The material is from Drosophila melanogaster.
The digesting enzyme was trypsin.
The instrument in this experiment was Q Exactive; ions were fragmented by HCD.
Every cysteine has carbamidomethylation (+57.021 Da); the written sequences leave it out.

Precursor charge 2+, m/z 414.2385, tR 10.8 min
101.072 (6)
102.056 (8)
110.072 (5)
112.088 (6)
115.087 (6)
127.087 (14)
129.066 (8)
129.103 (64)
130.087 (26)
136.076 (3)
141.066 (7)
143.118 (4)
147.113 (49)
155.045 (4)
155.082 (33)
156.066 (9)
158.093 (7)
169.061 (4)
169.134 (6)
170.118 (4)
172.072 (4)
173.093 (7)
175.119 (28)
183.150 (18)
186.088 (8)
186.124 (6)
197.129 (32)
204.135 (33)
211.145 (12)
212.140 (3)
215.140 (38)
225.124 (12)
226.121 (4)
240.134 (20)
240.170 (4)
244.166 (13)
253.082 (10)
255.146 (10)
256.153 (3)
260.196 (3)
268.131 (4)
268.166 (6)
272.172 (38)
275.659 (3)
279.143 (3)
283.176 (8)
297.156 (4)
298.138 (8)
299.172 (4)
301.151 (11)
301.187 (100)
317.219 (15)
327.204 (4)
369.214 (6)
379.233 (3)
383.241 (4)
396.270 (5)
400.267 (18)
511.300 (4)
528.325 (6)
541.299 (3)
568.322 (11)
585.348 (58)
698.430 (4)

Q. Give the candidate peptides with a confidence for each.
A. ELGQKPR, 0.99

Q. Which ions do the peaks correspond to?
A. 585.348 [y5], 272.172 [y2], 215.140 [a2], 175.119 [y1], 400.267 [y3], 225.124 [b2-H2O], 568.322 [y5-NH3], 255.146 [y2-NH3], 102.056 [a1], 158.093 [y1-NH3], 528.325 [y4], 101.072 [Q immonium], 112.088 [R-NH3 immonium], 511.300 [y4-NH3], 299.172 [LGQ internal], 383.241 [y3-NH3], 698.430 [y6], 256.153 [y4-NH3++]

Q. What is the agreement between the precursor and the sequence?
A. From the calculated m/z, 414.2403, an error of -4.4 ppm follows.

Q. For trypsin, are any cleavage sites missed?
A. Zero missed sites.

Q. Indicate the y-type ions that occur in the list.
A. y1, y2, y3, y4, y5 and y6.